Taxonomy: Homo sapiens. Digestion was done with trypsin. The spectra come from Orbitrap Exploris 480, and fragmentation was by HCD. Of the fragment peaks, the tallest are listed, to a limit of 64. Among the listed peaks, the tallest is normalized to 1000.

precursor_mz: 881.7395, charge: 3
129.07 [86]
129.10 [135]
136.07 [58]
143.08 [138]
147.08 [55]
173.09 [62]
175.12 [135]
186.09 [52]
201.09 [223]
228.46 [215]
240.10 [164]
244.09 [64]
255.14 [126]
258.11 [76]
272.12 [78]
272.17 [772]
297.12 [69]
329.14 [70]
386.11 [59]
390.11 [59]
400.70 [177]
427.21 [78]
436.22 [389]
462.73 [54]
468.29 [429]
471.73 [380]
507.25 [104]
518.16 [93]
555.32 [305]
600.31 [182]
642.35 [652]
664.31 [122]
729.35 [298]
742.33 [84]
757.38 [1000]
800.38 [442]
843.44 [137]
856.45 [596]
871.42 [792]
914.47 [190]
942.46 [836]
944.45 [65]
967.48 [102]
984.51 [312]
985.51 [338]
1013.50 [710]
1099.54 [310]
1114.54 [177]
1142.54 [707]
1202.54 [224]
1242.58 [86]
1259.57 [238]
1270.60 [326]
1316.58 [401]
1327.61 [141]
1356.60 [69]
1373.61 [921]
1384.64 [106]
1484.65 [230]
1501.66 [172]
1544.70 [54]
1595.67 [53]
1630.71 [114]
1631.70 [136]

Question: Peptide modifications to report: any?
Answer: None to report.

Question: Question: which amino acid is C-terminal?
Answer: The residue is arginine (R).

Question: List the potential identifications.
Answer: SRNLEEAAAAEQGGGCDQVDSSPVPR
ID confidence: almost certain
Close rivals: none close

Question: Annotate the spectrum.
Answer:
y1	175.12
y2	272.17
y4	468.29
y5	555.32
y6	642.35
y7	757.38
y8	856.45
y9	984.51
y10	1099.54
y11	1202.54
y12	1259.57
y13	1316.58
y14	1373.61
y15	1501.66
y16	1630.71
b5	600.31
b6	729.35
b7	800.38
b7++	400.70
b8	871.42
b8++	436.22
b9	942.46
b9++	471.73
b10	1013.50
b10++	507.25
b11	1142.54
b12	1270.60
b13	1327.61
b13++	664.31
b14	1384.64
y2-NH3	255.14
y9-NH3	967.48
y15-NH3	1484.65
y15-H2O++	742.33
b8-H2O++	427.21
b9-H2O++	462.73
a9	914.47
a10	985.51
a11	1114.54
internal-AA	143.08
internal-EA-CO	173.09
internal-QG	186.09
internal-EA	201.09
internal-EQ-H2O	240.10
internal-DQ	244.09
internal-EQ	258.11
internal-EAA	272.12
internal-AEQ	329.14

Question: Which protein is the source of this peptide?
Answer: Inner nuclear membrane protein Man1 (LEMD3, Q9Y2U8), residues 331 to 356.

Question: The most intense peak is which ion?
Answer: That peak, m/z 757.38, is y7: the last 7 residues (DSSPVPR), charge 1+.

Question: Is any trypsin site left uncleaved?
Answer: 1, located after R2.